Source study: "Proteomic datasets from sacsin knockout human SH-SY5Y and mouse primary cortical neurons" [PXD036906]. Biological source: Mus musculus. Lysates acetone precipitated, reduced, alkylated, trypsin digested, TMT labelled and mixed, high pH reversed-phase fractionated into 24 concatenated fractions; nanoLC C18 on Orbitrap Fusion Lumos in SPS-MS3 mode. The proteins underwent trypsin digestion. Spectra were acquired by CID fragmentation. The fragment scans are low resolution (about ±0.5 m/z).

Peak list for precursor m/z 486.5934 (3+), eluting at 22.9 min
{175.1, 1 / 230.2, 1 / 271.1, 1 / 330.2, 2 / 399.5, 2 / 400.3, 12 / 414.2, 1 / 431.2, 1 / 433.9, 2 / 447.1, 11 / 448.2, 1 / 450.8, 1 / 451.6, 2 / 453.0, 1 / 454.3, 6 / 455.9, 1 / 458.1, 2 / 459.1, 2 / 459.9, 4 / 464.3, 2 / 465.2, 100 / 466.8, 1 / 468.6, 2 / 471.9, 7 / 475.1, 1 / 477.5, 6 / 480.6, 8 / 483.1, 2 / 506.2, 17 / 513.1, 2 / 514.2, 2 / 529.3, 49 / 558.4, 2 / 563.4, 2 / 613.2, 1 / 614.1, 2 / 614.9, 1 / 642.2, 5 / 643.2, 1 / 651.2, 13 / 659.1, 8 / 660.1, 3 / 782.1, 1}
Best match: [+229.1629]-LADGGRPDNTGR
Assignment confidence: very strong
PTMs: a TMT 6/10/11-plex tag on the N-terminus; Molecular formula: C56[13C]4H101N20[15N]O21; Monoisotopic mass: 1456.7585 Da; Error: -0.1 ppm; Backbone bonds with an ion: 3 of 11; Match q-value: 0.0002; Species: Mus musculus; Neutral mass: 1456.758 Da
Identified fragments: 465.2 -> y9++, 529.3 -> b3, 506.2 -> b8++, 400.3 -> b6++, 447.1 -> y4, 659.1 -> y6, 480.6 -> p-H2O+++, 660.1 -> y6 iso1, 330.2 -> y6++, 448.2 -> y4 iso1